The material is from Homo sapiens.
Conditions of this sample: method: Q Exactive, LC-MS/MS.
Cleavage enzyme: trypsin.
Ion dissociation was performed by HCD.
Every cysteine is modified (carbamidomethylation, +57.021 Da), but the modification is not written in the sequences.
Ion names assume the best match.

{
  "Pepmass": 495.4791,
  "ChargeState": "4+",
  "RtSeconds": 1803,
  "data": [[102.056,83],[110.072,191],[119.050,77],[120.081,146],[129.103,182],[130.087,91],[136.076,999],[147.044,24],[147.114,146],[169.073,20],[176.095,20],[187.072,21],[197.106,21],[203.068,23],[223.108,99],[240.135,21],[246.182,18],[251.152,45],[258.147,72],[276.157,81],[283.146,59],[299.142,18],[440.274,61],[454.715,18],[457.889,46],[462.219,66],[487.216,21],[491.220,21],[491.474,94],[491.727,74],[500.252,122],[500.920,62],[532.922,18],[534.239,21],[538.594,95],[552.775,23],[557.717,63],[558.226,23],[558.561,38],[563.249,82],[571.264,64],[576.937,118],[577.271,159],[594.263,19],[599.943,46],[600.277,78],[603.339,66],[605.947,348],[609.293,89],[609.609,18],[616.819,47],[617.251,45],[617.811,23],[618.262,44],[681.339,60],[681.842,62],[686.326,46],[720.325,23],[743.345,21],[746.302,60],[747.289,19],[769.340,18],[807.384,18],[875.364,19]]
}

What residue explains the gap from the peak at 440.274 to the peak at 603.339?
That is a gap of 163.065, so it matches tyrosine (Y) (residue mass 163.063).

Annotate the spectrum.
147.114 -> y1 +K; 440.274 -> y3 +HR; 603.339 -> y4 +Y; 616.819 -> y9++; 681.339 -> y10++ +E; 500.252 -> y11+++ +H; 807.384 -> y12++ +D; 538.594 -> y12+++; 576.937 -> y13+++ +D; 605.947 -> y14+++ +S; 454.715 -> y14++++; 129.103 -> y1-H2O; 130.087 -> y1-NH3; 223.108 -> a2; 491.220 -> parent-NH3++++; 203.068 -> int(SD); 102.056 -> immonium E; 110.072 -> immonium H; 136.076 -> immonium Y; 577.271 -> y13+++ isotope; 681.842 -> y10++ isotope

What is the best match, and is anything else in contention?
YSDDHEMRNEVYHRK (confident, 99%)